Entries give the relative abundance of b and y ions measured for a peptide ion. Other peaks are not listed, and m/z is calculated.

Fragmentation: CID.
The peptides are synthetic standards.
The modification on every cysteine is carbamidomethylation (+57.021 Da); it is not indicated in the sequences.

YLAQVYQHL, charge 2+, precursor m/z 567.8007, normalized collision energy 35
<peaks>
1) 269.161 = 13 (y2)
2) 277.155 = 40 (b2)
3) 280.645 = 1 (y4^2)
4) 330.179 = 1 (y5^2)
5) 348.192 = 13 (b3)
6) 394.208 = 1 (y6^2)
7) 397.219 = 5 (y3)
8) 429.727 = 10 (y7^2)
9) 476.250 = 12 (b4)
10) 486.269 = 3 (y8^2)
11) 502.253 = 17 (b8^2)
12) 560.283 = 50 (y4)
13) 575.319 = 8 (b5)
14) 659.351 = 36 (y5)
15) 738.382 = 6 (b6)
16) 787.410 = 27 (y6)
17) 858.447 = 100 (y7)
18) 866.441 = 4 (b7)
19) 971.531 = 3 (y8)
20) 1003.500 = 1 (b8)
</peaks>

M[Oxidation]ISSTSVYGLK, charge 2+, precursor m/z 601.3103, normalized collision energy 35
<peaks>
1) 260.197 = 1 (y2)
2) 261.127 = 23 (b2)
3) 317.218 = 6 (y3)
4) 348.159 = 9 (b3)
5) 384.219 = 1 (y7^2)
6) 435.191 = 1 (b4)
7) 480.282 = 10 (y4)
8) 527.793 = 1 (y10^2)
9) 536.238 = 2 (b5)
10) 579.350 = 4 (y5)
11) 623.271 = 1 (b6)
12) 666.382 = 9 (y6)
13) 722.339 = 1 (b7)
14) 767.430 = 9 (y7)
15) 854.462 = 25 (y8)
16) 885.402 = 2 (b8)
17) 941.494 = 100 (y9)
18) 942.424 = 25 (b9)
19) 1054.578 = 3 (y10)
20) 1055.508 = 4 (b10)
</peaks>

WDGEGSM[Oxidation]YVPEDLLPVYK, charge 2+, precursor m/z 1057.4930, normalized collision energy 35
<peaks>
1) 310.176 = 1 (y2)
2) 359.135 = 1 (b3)
3) 409.245 = 1 (y3)
4) 488.178 = 1 (b4)
5) 506.297 = 22 (y4)
6) 537.297 = 1 (y9^2)
7) 545.199 = 1 (b5)
8) 619.381 = 2 (y5)
9) 632.231 = 1 (b6)
10) 732.465 = 4 (y6)
11) 779.266 = 1 (b7)
12) 785.397 = 1 (y13^2)
13) 847.492 = 3 (y7)
14) 878.429 = 1 (y15^2)
15) 906.940 = 5 (y16^2)
16) 942.330 = 4 (b8)
17) 976.535 = 2 (y8)
18) 1041.398 = 28 (b9)
19) 1073.588 = 100 (y9)
20) 1138.451 = 1 (b10)
21) 1172.656 = 12 (y10)
22) 1267.494 = 1 (b11)
23) 1335.719 = 7 (y11)
24) 1382.521 = 2 (b12)
25) 1482.755 = 3 (y12)
26) 1495.605 = 2 (b13)
27) 1569.787 = 1 (y13)
28) 1608.689 = 15 (b14)
29) 1626.808 = 6 (y14)
30) 1705.741 = 1 (b15)
31) 1755.851 = 1 (y15)
32) 1804.810 = 2 (b16)
33) 1927.899 = 1 (y17)
34) 1967.873 = 1 (b17)
</peaks>

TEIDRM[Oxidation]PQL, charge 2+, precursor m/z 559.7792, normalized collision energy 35
<peaks>
1) 231.098 = 40 (b2)
2) 260.160 = 4 (y2)
3) 308.158 = 2 (b5^2)
4) 344.182 = 10 (b3)
5) 357.213 = 49 (y3)
6) 381.676 = 2 (b6^2)
7) 388.192 = 4 (y6^2)
8) 430.203 = 7 (b7^2)
9) 444.734 = 49 (y7^2)
10) 459.209 = 11 (b4)
11) 494.232 = 100 (b8^2)
12) 504.249 = 14 (y4)
13) 509.255 = 5 (y8^2)
14) 615.310 = 9 (b5)
15) 660.350 = 15 (y5)
16) 762.345 = 60 (b6)
17) 775.377 = 39 (y6)
18) 859.398 = 7 (b7)
19) 888.461 = 58 (y7)
20) 987.456 = 3 (b8)
21) 1017.503 = 1 (y8)
</peaks>

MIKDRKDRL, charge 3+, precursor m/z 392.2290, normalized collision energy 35
<peaks>
1) 132.102 = 1 (y1)
2) 187.117 = 1 (b3^2)
3) 202.119 = 1 (y3^2)
4) 245.132 = 8 (b2)
5) 288.203 = 10 (y2)
6) 322.681 = 3 (b5^2)
7) 344.217 = 64 (y5^2)
8) 373.227 = 15 (b3)
9) 386.729 = 8 (b6^2)
10) 401.730 = 86 (y6^2)
11) 403.230 = 7 (y3)
12) 444.242 = 4 (b7^2)
13) 465.778 = 100 (y7^2)
14) 488.254 = 15 (b4)
15) 522.293 = 56 (b8^2)
16) 522.320 = 56 (y8^2)
17) 531.325 = 4 (y4)
18) 644.355 = 1 (b5)
19) 802.453 = 2 (y6)
</peaks>

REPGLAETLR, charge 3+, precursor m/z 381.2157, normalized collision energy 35
<peaks>
1) 175.119 = 16 (y1)
2) 192.106 = 1 (b3^2)
3) 195.129 = 2 (y3^2)
4) 220.616 = 2 (b4^2)
5) 259.650 = 9 (y4^2)
6) 277.158 = 25 (b5^2)
7) 286.151 = 45 (b2)
8) 288.203 = 13 (y2)
9) 295.169 = 62 (y5^2)
10) 312.677 = 100 (b6^2)
11) 351.711 = 11 (y6^2)
12) 377.198 = 1 (b7^2)
13) 389.251 = 36 (y3)
14) 427.722 = 10 (b8^2)
15) 428.748 = 10 (y8^2)
16) 440.225 = 33 (b4)
17) 484.264 = 8 (b9^2)
18) 493.269 = 15 (y9^2)
19) 518.293 = 55 (y4)
20) 553.309 = 73 (b5)
21) 589.330 = 24 (y5)
22) 624.346 = 15 (b6)
23) 702.414 = 1 (y6)
24) 753.389 = 1 (b7)
25) 759.436 = 1 (y7)
26) 856.489 = 1 (y8)
27) 985.531 = 1 (y9)
</peaks>

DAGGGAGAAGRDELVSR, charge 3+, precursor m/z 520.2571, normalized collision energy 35
<peaks>
1) 175.119 = 1 (y1)
2) 181.113 = 1 (y3^2)
3) 187.071 = 10 (b2)
4) 237.655 = 1 (y4^2)
5) 244.093 = 3 (b3)
6) 262.151 = 2 (y2)
7) 301.114 = 4 (b4)
8) 302.177 = 1 (y5^2)
9) 358.136 = 2 (b5)
10) 359.690 = 1 (y6^2)
11) 361.219 = 4 (y3)
12) 421.199 = 2 (b11^2)
13) 429.173 = 7 (b6)
14) 437.741 = 1 (y7^2)
15) 466.251 = 10 (y8^2)
16) 474.303 = 3 (y4)
17) 478.713 = 1 (b12^2)
18) 486.194 = 1 (b7)
19) 501.770 = 20 (y9^2)
20) 537.289 = 6 (y10^2)
21) 543.234 = 2 (b13^2)
22) 557.231 = 2 (b8)
23) 565.799 = 32 (y11^2)
24) 599.776 = 4 (b14^2)
25) 601.318 = 9 (y12^2)
26) 603.346 = 1 (y5)
27) 628.269 = 2 (b9)
28) 629.829 = 24 (y13^2)
29) 649.310 = 2 (b15^2)
30) 658.339 = 13 (y14^2)
31) 685.290 = 1 (b10)
32) 686.850 = 100 (y15^2)
33) 692.826 = 1 (b16^2)
34) 718.373 = 1 (y6)
35) 722.369 = 1 (y16^2)
36) 841.391 = 1 (b11)
37) 874.474 = 1 (y7)
38) 1002.533 = 1 (y9)
39) 1085.461 = 1 (b13)
40) 1130.591 = 1 (y11)
41) 1198.545 = 1 (b14)
</peaks>